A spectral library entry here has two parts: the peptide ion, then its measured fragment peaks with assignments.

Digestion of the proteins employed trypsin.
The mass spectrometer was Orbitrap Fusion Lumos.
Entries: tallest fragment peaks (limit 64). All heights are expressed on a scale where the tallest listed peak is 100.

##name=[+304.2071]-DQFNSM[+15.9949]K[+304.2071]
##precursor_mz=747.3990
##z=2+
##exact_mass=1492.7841
Product m/z | I | Annotation
:--- | :--- | :---
215.099 | 2 | 
215.170 | 2 | 
225.828 | 2 | 
226.816 | 15 | 
226.841 | 2 | 
230.170 | 9 | 
232.176 | 3 | 
276.215 | 2 | 
305.215 | 7 | intact tag
311.641 | 1 | 
348.257 | 2 | 
388.287 | 3 | 
420.241 | 16 | b1
451.320 | 10 | y1
494.739 | 2 | 
502.570 | 2 | 
508.341 | 3 | 
520.303 | 3 | a2
534.356 | 4 | y2-CH4SO
548.295 | 8 | b2
603.343 | 3 | 
619.336 | 3 | 
621.390 | 6 | y3-CH4SO
657.882 | 1 | 
667.377 | 9 | a3
685.386 | 4 | y3
695.370 | 9 | b3
706.887 | 7 | 
715.400 | 100 | p-CH4SO(2+)
735.433 | 5 | y4-CH4SO
738.403 | 4 | p-H2O(2+)
738.889 | 3 | p-NH3(2+)
739.887 | 3 | 
781.414 | 3 | y4-H2O
809.409 | 8 | b4
868.450 | 3 | a5
882.499 | 5 | y5-CH4SO
896.445 | 9 | b5
946.509 | 2 | y5
979.480 | 4 | b6-CH4SO
993.537 | 2 | 
996.501 | 3 | 
1010.560 | 8 | y6-CH4SO
1040.499 | 3 | 
1043.024 | 3 | 
1043.481 | 3 | b6
1074.557 | 3 | y6
1119.559 | 2 | 
1200.629 | 4 | 
1251.643 | 4 | 
1267.664 | 3 | 
1268.662 | 17 | 
1269.658 | 27 | 
1272.668 | 14 | 
1274.674 | 28 | 
1315.641 | 2 | 
1321.647 | 2 | 
1332.661 | 7 | 
1336.675 | 7 | 
1338.681 | 9 | 
Match confidence: 0.99